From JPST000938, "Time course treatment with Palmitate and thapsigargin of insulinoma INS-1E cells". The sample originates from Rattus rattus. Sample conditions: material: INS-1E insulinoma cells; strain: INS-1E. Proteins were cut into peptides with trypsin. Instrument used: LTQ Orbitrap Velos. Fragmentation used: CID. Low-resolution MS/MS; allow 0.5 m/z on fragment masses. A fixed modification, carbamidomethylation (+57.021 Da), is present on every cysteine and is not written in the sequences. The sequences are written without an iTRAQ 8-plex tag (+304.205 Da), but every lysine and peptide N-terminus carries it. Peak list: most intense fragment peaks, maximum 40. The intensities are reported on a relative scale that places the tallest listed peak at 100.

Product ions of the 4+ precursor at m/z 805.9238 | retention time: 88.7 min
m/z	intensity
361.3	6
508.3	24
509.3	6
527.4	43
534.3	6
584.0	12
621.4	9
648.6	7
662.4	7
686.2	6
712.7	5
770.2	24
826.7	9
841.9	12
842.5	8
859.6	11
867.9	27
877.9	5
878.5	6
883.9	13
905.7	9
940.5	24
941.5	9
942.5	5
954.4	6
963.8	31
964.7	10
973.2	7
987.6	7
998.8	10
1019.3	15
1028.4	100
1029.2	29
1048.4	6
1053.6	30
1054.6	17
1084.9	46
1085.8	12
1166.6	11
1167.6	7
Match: SW[Dioxidation]DTNLIECNLDQELKLFVSR
P(correct): 80%
Observed mass: 3219.666 Da
Labelled peaks:
y3	361.3
y4	508.3
y4 isotope	509.3
y6^2 or b6^2	527.4
y5	621.4
y9^2	712.7
y10^2	770.2
y11^2	826.7
b11^2	841.9
y12^2	883.9
b5	940.5
b5 isotope	941.5
y13^2 or b13^2	963.8
y14-H2O^2 or b14-H2O^2	1019.3
y14^2 or b14^2	1028.4
b6	1053.6
b6 isotope	1054.6
y15^2 or b15^2	1084.9
b7	1166.6
b7 isotope	1167.6